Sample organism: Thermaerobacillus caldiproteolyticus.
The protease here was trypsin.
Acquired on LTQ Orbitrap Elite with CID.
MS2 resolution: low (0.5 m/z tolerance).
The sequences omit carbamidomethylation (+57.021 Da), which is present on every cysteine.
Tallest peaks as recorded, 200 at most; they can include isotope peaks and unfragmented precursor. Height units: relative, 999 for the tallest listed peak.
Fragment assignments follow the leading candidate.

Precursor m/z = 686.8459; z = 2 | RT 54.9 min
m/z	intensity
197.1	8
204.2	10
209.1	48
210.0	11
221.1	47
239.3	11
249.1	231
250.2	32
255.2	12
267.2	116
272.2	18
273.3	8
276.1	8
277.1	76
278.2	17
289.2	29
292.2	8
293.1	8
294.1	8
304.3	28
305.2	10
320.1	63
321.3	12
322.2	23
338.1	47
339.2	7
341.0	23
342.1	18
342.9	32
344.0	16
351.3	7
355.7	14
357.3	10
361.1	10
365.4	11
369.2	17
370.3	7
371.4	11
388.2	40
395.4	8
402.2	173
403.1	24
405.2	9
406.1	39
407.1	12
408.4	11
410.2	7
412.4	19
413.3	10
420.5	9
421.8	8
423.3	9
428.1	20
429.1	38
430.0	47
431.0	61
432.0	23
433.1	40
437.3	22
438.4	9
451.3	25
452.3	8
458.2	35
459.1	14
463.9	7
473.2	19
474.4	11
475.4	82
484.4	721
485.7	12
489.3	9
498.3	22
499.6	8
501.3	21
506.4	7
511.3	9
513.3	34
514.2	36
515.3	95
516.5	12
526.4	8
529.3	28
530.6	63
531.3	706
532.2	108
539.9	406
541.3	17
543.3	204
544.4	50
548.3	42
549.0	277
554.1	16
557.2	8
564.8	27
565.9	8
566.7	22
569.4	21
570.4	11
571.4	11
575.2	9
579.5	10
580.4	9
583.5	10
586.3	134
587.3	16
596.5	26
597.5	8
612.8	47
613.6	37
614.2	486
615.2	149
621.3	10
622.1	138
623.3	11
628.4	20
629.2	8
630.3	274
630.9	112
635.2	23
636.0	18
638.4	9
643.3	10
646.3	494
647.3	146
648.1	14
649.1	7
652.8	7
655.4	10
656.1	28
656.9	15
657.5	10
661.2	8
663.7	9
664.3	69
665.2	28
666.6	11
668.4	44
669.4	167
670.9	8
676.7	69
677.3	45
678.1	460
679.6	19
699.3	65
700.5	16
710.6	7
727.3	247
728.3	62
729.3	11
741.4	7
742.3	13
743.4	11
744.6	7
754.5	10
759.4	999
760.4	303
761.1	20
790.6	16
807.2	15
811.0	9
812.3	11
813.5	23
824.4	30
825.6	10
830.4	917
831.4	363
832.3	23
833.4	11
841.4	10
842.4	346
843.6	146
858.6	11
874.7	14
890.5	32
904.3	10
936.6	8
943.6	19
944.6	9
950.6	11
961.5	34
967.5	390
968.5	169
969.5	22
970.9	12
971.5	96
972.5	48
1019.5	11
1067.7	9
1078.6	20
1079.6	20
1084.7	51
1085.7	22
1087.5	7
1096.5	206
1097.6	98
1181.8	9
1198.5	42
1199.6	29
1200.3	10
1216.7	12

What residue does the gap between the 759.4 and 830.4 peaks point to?
The residue mass of alanine (A) is 71.0, which matches the gap of 71.0.

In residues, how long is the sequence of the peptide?
The peptide is 11 residues long.

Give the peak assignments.
mz,ion
289.2,y2
402.2,y3
531.3,y4
646.3,y5
759.4,y6
830.4,y7
967.5,y8
484.4,y8^2
1096.5,y9
549.0,y9^2
630.3,y10^2
277.1,b2
406.1,b3
543.3,b4
614.2,b5
727.3,b6
842.4,b7
971.5,b8
1084.7,b9
1198.5,b10
513.3,y4-H2O
475.4,y8-H2O^2
1078.6,y9-H2O
539.9,y9-H2O^2
388.2,b3-H2O
824.4,b7-H2O
249.1,a2
515.3,a4
586.3,a5
678.1,parent-H2O^2
403.1,y3+i
407.1,b3+i
532.2,y4+i
544.4,b4+i
615.2,b5+i
647.3,y5+i
728.3,b6+i
760.4,y6+i
831.4,y7+i
968.5,y8+i
972.5,b8+i
1085.7,b9+i
1097.6,y9+i
1199.6,b10+i

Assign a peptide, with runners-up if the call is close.
LYEHALDEINR
Probability correct: 99%
Alternative assignments: none

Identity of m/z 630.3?
m/z 630.3, ion y10^2, the last 10 residues (YEHALDEINR), charge 2+.

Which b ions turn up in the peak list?
b2, b3, b4, b5, b6, b7, b8, b9 and b10.

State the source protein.
Oligopeptidase F (HNR31_001708, A0A7V9Z6F6), residues 141 to 151.